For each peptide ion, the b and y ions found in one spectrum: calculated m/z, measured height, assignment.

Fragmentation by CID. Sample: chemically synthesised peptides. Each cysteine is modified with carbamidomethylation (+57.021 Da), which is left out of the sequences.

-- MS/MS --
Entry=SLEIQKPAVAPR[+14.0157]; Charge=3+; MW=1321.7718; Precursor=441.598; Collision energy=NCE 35
# MZ	Relative	Ion
699.404	1.0	b6
624.383	4.0	y6
571.309	3.0	b5
561.835	100.0	y10^2
497.314	16.0	y9^2
456.293	2.0	y4
376.742	5.0	y7^2
357.224	3.0	y3
350.205	2.0	b6^2
330.166	5.0	b3
312.695	8.0	y6^2
286.187	2.0	y2
201.123	11.0	b2

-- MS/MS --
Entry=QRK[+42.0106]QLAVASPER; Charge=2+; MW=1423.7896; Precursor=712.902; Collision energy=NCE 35
# MZ	Relative	Ion
1296.738	1.0	y11
1250.685	10.0	b11
1140.637	5.0	y10
1024.590	7.0	b9
970.532	2.0	y9
937.558	3.0	b8
866.521	5.0	b7
842.473	2.0	y8
767.452	3.0	b6
729.389	3.0	y7
696.415	5.0	b5
658.352	8.0	y6
648.873	100.0	y11^2
625.846	1.0	b11^2
583.331	2.0	b4
559.283	4.0	y5
488.246	3.0	y4
469.283	2.0	b8^2
455.272	1.0	b3
433.764	1.0	b7^2
421.740	1.0	y8^2
401.214	3.0	y3
384.230	3.0	b6^2
285.167	1.0	b2

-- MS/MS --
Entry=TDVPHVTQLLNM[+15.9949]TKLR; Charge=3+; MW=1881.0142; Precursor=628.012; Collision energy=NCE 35
# MZ	Relative	Ion
991.521	3.0	b9
891.508	4.0	y7
878.437	2.0	b8
854.459	2.0	b15^2
833.477	12.0	y14^2
783.943	100.0	y13^2
778.424	7.0	y6
735.417	12.0	y12^2
733.869	2.0	b13^2
666.887	4.0	y11^2
664.381	2.0	y5
649.330	2.0	b6
617.353	8.0	y10^2
609.828	8.0	b11^2
552.806	2.0	b10^2
550.262	5.0	b5
517.346	6.0	y4
502.800	2.0	y8^2
496.264	2.0	b9^2
446.258	2.0	y7^2
439.722	1.0	b8^2
416.298	1.0	y3
389.716	2.0	y6^2
316.150	3.0	b3
288.203	2.0	y2
217.082	3.0	b2

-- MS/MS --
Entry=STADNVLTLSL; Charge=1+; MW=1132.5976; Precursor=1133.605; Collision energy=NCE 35
# MZ	Relative	Ion
1002.510	60.0	b10
945.525	2.2	y9
915.478	100.0	b9
802.394	11.1	b8
701.346	15.6	b7
645.418	1.1	y6
588.262	6.7	b6
546.350	5.6	y5
489.194	1.1	b5

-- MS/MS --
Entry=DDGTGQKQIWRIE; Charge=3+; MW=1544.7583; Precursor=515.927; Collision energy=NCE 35
# MZ	Relative	Ion
943.448	2.0	b9
844.468	2.0	y6
830.364	12.0	b8
716.409	22.0	y5
715.873	3.0	y12^2
702.305	5.0	b7
699.860	10.0	b12^2
658.359	100.0	y11^2
643.318	5.0	b11^2
629.849	12.0	y10^2
603.325	78.0	y4
579.325	37.0	y9^2
574.210	6.0	b6
565.267	6.0	b10^2
550.814	8.0	y8^2
486.785	12.0	y7^2
472.228	41.0	b9^2
446.152	3.0	b5
422.737	5.0	y6^2
417.246	10.0	y3
415.686	20.0	b8^2
389.130	10.0	b4
358.708	10.0	y5^2
351.656	2.0	b7^2
302.166	7.0	y4^2
288.083	3.0	b3
261.145	1.0	y2
231.061	10.0	b2